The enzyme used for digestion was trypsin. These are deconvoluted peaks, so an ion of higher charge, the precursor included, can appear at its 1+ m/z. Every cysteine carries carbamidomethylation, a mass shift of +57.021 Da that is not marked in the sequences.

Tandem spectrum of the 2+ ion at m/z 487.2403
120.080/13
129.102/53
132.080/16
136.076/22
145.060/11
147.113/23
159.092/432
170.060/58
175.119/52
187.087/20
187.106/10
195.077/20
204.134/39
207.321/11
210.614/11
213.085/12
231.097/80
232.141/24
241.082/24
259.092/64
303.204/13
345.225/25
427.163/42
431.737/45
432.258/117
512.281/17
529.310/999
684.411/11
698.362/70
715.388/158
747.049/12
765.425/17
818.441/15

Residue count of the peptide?
The peptide is 8 residues long.

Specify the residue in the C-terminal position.
Arginine, symbol R.

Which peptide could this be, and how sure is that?
EEWPSLGR
Reliability: 99%
Other possibilities: none close

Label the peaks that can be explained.
imm(W)	159.092
y1	175.119
a2	231.097
y2	232.141
b2-18	241.082
b2	259.092
y3	345.225
b3-18	427.163
y4	432.258
y5-17	512.281
y5	529.310
y6-17	698.362
y6	715.388

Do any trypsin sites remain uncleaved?
There are none.